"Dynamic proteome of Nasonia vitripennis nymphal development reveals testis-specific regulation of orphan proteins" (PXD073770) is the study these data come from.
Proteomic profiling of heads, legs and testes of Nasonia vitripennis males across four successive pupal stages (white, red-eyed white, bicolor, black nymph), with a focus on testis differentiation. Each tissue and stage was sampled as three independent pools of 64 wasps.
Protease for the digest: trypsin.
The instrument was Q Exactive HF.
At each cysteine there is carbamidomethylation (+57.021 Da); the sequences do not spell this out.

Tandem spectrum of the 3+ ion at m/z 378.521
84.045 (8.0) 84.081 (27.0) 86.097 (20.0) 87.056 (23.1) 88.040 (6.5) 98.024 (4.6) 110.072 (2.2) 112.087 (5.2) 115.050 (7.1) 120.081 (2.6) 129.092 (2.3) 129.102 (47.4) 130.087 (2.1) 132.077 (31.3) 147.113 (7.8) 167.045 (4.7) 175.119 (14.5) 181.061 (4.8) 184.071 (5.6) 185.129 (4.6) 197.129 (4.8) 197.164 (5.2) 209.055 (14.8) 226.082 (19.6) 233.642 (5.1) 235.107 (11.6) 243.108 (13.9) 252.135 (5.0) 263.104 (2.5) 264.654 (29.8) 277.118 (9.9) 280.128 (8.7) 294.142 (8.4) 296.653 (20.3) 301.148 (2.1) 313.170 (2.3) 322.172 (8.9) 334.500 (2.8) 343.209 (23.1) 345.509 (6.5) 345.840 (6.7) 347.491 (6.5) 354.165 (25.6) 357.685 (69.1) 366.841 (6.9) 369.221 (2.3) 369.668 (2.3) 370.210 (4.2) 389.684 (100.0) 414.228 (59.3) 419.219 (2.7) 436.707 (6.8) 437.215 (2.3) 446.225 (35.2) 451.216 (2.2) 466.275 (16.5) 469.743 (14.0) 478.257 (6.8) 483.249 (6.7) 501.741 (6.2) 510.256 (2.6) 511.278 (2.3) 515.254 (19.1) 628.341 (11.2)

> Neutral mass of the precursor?
Using (m/z − 1.00728) × 3, the mass is 1132.541 Da.

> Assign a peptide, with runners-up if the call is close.
* NQLADM(ox)NRR	99%

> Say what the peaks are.
84.045 imm. Q-NH3, 86.097 imm. L/I, 87.056 a_1, 88.040 imm. D, 112.087 imm. R-NH3, 175.119 y_1, 226.082 b_2-NH3, 243.108 b_2, 264.654 y_4-CH4SO++, 296.653 y_4++, 354.165 y_5++, 357.685 y_6-CH4SO++, 389.684 y_6++, 414.228 y_7-CH4SO++, 446.225 y_7++, 478.257 y_8-CH4SO++, 501.741 y_8-NH3++, 510.256 y_8++